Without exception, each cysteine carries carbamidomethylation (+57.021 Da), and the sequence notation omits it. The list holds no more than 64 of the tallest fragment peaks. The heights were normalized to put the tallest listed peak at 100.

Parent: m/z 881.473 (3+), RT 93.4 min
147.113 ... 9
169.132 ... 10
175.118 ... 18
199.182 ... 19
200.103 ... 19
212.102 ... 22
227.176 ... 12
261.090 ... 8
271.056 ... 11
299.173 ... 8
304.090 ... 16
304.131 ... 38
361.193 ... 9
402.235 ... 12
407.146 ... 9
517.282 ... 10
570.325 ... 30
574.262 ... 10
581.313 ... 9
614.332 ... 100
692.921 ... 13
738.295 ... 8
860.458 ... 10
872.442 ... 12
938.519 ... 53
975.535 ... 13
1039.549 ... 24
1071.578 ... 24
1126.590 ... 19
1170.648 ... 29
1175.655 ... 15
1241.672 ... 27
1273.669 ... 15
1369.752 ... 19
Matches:
  LLTIDRDLMVAQFSTPNLPPCLK (0.99)
PTMs: only the fixed ones | Calculated monoisotopic mass: 2641.3972 Da | Explained intensity: 62% | Bond coverage: 11 of 22 | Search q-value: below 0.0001 | Measured neutral mass: 2641.397 Da | Residues the ladder does not order: T3-M9, P16-L18, P20-L22
Peak assignments: 147.11 y1; 199.18 a2; 200.10 internal AQ; 212.10 internal PN; 227.18 b2; 299.17 internal VAQ; 517.28 y4; 614.33 y5; 938.52 y8; 1039.55 y9; 1071.58 b9; 1126.59 y10; 1170.65 b10; 1241.67 b11; 1273.67 y11; 1369.75 b12

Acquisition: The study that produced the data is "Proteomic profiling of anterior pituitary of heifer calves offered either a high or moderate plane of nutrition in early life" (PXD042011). The sample material stems from Bos taurus. Conditions of this sample: material: anterior pituitary; time: 21 weeks of age. Enzyme: trypsin. Instrument used: Q Exactive HF. Fragmentation used: HCD.